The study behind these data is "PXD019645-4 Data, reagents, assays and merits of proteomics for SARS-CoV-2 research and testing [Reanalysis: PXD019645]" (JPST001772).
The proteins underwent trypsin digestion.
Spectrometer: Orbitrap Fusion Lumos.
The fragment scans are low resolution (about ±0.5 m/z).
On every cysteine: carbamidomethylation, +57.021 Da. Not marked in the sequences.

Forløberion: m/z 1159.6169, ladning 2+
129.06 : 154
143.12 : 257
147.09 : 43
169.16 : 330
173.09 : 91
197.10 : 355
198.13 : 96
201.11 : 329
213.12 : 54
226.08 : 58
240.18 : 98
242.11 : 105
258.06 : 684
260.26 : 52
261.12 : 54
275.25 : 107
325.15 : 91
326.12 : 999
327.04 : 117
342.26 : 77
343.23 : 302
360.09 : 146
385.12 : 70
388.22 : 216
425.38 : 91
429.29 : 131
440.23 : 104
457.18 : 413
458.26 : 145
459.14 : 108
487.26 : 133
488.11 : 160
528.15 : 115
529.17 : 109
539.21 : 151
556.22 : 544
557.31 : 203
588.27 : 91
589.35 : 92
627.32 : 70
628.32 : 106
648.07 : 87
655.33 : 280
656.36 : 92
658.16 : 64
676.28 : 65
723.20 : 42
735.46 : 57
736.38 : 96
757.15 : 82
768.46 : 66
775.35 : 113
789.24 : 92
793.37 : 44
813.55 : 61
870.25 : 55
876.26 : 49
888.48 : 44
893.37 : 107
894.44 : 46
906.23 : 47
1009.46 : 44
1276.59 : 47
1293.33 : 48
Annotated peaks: 258.06: b3; 201.11: b2; 343.23: a4; 388.22: y3; 129.06: y1-H2O; 539.21: a6; 487.26: y4; 893.37: y8; 275.25: y2; 440.23: a5; 240.18: b3-H2O; 588.27: y5; 173.09: a2; 735.46: y6; 1276.59: y12-NH3; 894.44: y8 iso1; 147.09: y1
Sequences that fit:
1. AEGIPVEMVVIGDDSAFTVLKK (very strong, 99%)
Chemical formula: C104H172N24O33S
Calculated mass: 2317.2239 Da
Precursor error: -2.0 ppm
Intensity explained: 29%
Cleavages seen: 9 of 21
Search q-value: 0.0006
Neutral mass: 2317.219 Da
Residues the ladder does not order: A1-E2, I4-D14, S15-A16